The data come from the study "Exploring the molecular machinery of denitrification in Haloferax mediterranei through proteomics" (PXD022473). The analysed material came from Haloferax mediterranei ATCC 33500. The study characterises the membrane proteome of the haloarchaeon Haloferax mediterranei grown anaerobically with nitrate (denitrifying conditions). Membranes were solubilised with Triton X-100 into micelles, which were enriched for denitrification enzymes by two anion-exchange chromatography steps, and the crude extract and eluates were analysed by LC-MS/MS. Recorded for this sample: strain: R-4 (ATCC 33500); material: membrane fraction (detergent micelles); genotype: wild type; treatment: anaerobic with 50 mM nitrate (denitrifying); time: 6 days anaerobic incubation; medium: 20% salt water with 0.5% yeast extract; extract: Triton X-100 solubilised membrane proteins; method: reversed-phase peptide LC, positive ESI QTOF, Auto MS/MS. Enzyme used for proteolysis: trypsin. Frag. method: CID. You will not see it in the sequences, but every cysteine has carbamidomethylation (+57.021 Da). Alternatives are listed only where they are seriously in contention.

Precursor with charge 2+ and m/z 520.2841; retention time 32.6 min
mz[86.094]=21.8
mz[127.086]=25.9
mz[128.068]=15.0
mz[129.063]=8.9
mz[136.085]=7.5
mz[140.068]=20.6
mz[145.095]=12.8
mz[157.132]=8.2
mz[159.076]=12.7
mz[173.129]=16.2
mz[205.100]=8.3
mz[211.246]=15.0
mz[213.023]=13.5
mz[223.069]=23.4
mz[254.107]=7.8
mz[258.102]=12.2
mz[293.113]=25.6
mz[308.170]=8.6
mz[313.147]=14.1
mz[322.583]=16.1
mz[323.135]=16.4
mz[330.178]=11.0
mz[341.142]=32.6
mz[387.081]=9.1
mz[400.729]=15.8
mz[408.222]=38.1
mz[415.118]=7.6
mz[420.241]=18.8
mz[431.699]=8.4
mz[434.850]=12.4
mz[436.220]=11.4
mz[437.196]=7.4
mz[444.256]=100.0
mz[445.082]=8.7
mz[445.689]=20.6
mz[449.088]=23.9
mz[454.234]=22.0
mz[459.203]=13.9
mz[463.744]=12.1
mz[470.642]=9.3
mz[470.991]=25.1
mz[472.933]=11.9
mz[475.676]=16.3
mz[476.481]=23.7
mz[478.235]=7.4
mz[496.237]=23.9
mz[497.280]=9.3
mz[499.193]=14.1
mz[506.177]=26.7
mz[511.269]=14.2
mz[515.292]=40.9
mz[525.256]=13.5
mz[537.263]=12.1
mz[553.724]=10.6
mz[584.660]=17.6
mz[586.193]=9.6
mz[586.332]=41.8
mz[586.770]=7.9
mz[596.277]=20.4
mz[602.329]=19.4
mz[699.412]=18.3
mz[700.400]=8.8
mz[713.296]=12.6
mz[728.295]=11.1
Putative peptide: (-17.03)-QQTLAAPATR
Assignment confidence: 99%
Formula: C44H74N14O15 | Backbone bonds with an ion: 5 of 9 | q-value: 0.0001 | Species: Haloferax mediterranei | Stretches of unproven order: Q1-Q2, P7-R10
Matched peaks:
mz[86.094]=21.8 imm. L/I
mz[127.086]=25.9 n/a
mz[128.068]=15.0 n/a
mz[129.063]=8.9 n/a
mz[136.085]=7.5 n/a
mz[140.068]=20.6 n/a
mz[145.095]=12.8 n/a
mz[157.132]=8.2 n/a
mz[159.076]=12.7 n/a
mz[173.129]=16.2 n/a
mz[205.100]=8.3 n/a
mz[211.246]=15.0 n/a
mz[213.023]=13.5 n/a
mz[223.069]=23.4 b2-NH3
mz[254.107]=7.8 n/a
mz[258.102]=12.2 n/a
mz[293.113]=25.6 n/a
mz[308.170]=8.6 n/a
mz[313.147]=14.1 a3
mz[322.583]=16.1 n/a
mz[323.135]=16.4 b3-H2O
mz[330.178]=11.0 y3-NH3
mz[341.142]=32.6 b3
mz[387.081]=9.1 n/a
mz[400.729]=15.8 y8++
mz[408.222]=38.1 n/a
mz[415.118]=7.6 n/a
mz[420.241]=18.8 n/a
mz[431.699]=8.4 n/a
mz[434.850]=12.4 n/a
mz[436.220]=11.4 b4-H2O
mz[437.196]=7.4 b4-NH3
mz[444.256]=100.0 y4
mz[445.082]=8.7 n/a
mz[445.689]=20.6 n/a
mz[449.088]=23.9 n/a
mz[454.234]=22.0 b4
mz[459.203]=13.9 n/a
mz[463.744]=12.1 n/a
mz[470.642]=9.3 n/a
mz[470.991]=25.1 n/a
mz[472.933]=11.9 n/a
mz[475.676]=16.3 n/a
mz[476.481]=23.7 n/a
mz[478.235]=7.4 n/a
mz[496.237]=23.9 n/a
mz[497.280]=9.3 y5-H2O
mz[499.193]=14.1 n/a
mz[506.177]=26.7 n/a
mz[511.269]=14.2 precursor-H2O++
mz[515.292]=40.9 y5
mz[525.256]=13.5 n/a
mz[537.263]=12.1 n/a
mz[553.724]=10.6 n/a
mz[584.660]=17.6 n/a
mz[586.193]=9.6 n/a
mz[586.332]=41.8 y6
mz[586.770]=7.9 n/a
mz[596.277]=20.4 n/a
mz[602.329]=19.4 n/a
mz[699.412]=18.3 y7
mz[700.400]=8.8 n/a
mz[713.296]=12.6 n/a
mz[728.295]=11.1 n/a